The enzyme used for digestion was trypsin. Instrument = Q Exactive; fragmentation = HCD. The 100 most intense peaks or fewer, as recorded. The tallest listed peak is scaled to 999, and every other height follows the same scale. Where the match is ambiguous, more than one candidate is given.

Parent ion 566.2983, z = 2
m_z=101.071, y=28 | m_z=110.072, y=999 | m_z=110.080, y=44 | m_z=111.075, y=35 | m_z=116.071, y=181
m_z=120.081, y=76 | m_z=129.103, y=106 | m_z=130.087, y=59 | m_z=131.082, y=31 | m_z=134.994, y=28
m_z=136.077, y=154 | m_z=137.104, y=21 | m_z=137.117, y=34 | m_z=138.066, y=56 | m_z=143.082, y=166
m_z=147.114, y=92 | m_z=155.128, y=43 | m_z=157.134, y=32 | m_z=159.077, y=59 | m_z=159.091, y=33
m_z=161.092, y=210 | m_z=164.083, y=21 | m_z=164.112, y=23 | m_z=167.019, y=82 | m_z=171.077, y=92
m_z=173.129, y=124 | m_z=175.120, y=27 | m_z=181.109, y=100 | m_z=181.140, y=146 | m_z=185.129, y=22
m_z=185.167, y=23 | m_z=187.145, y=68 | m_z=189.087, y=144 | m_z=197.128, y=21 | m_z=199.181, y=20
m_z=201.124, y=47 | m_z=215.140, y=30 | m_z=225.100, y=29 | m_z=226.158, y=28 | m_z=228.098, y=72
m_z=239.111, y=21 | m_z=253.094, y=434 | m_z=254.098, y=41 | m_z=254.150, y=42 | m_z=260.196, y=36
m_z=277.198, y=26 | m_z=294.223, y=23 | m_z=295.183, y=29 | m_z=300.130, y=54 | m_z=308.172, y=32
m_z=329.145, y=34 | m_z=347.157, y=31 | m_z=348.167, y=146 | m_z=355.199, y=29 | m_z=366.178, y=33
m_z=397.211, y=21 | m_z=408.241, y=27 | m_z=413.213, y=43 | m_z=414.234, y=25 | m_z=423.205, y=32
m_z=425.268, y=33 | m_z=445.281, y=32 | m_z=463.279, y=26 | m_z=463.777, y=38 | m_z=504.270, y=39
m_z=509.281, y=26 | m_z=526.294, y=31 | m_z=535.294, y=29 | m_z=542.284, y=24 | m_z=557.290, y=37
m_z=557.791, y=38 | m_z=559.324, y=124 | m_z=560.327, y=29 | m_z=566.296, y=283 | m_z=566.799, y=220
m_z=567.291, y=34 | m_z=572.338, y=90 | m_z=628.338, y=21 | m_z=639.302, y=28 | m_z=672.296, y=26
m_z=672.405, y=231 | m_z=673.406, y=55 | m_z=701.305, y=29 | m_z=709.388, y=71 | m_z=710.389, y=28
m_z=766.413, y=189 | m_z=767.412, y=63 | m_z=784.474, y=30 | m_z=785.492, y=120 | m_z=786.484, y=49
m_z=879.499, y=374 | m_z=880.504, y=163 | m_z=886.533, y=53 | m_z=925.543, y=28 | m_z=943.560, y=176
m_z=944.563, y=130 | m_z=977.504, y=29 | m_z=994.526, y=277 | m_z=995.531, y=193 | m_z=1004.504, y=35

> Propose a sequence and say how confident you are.
HDLGHFMLR[Label:13C(6)]
Confidence: 0.99

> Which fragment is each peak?
110.07 (Imm-H); 111.08 (Imm-H M+1); 120.08 (Imm-F); 164.11 (y1-NH3); 181.14 (y1); 225.10 (a2); 253.09 (b2); 254.10 (b2 M+1); 277.20 (y2-NH3); 294.22 (y2); 308.17 (internal LGH); 348.17 (b3-H2O); 355.20 (y5^2+); 366.18 (b3); 408.24 (y3-NH3); 423.21 (b4); 425.27 (y3); 557.29 (parent-H2O^2+); 557.79 (parent-NH3^2+); 566.30 (parent^2+); 566.80 (parent^2+ M+1); 572.34 (y4); 709.39 (y5); 710.39 (y5 M+1); 766.41 (y6); 767.41 (y6 M+1); 879.50 (y7); 880.50 (y7 M+1); 977.50 (y8-NH3); 994.53 (y8); 995.53 (y8 M+1)

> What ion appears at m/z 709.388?
The peak at m/z 709.388 is assigned to y5, which represents the last 5 residues (HFMLR), charge 1+.